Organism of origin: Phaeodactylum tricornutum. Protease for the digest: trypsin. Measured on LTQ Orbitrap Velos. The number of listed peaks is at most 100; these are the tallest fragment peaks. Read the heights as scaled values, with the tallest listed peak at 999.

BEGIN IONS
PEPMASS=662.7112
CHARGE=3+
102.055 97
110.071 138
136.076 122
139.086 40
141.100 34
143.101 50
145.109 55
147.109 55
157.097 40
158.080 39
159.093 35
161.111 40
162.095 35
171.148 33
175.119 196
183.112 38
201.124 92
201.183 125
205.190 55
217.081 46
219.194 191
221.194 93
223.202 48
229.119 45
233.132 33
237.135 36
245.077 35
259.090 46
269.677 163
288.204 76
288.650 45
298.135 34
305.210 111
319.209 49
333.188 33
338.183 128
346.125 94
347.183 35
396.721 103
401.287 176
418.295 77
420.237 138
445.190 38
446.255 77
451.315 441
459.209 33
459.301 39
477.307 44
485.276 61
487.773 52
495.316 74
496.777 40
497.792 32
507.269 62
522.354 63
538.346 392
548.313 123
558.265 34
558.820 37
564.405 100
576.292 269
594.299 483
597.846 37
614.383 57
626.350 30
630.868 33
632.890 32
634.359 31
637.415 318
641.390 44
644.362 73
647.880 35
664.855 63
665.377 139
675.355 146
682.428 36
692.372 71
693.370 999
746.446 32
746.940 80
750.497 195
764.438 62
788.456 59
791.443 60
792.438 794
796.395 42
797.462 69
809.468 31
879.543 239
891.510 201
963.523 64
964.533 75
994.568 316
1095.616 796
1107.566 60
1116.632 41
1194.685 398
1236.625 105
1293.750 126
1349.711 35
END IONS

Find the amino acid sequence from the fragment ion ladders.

Precursor m/z = 662.7112, charge = 3+, neutral mass = 1985.112 Da.

y-ion series, C-terminus onward, starting at 19.018 (water plus a proton):
y1 175.119: +156.101 = R
y2 288.204: +113.085 = L/I
y3 401.287: +113.083 = L/I
y4 538.346: +137.059 = H
y5 637.415: +99.069 = V
y6 750.497: +113.082 = L/I
y7 879.543: +129.046 = E
y8 994.568: +115.025 = D
y9 1095.616: +101.048 = T
y10 1194.685: +99.069 = V
y11 1293.750: +99.065 = V
From the final y ion to the full peptide (MH+): 692.37 = an unassigned stretch

b series from the N-terminal end, starting value H+ (1.007):
b1 420.237: +419.230 = D with the terminal +304.21
b2 507.269: +87.032 = S
b3 594.299: +87.030 = S
b4 693.370: +99.071 = V
b5 792.438: +99.068 = V
b6 891.510: +99.072 = V
b 1236.625: +345.115 = an unassigned stretch
b 1349.711: +113.086 = L/I

Record: peptide [iTRAQ8plex]-DSSVVVTDELVHILR, matched; mass 1985.110 Da, calculated. Telling L from I takes more than these masses.

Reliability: very high
Interpreted peaks:
ion	m/z
y1	175.119
y2	288.204
y3	401.287
y4	538.346
y4²⁺	269.677
y5	637.415
y5²⁺	319.209
y6	750.497
y7	879.543
y8	994.568
y8²⁺	497.792
y9	1095.616
y9²⁺	548.313
y10	1194.685
y10²⁺	597.846
y11	1293.750
b1	420.237
b2	507.269
b3	594.299
b4	693.370
b5	792.438
b6	891.510
b9	1236.625
b10	1349.711
b3-H2O	576.292
b4-H2O	675.355
a4	665.377
internal VT-H2O	183.112
internal VT	201.124
internal TD	217.081
internal VH	237.135
internal DE	245.077
internal TDE	346.125
internal VTDE	445.190
internal TDEL	459.209
imm(E)	102.055
imm(H)	110.071
cleaved tag	305.210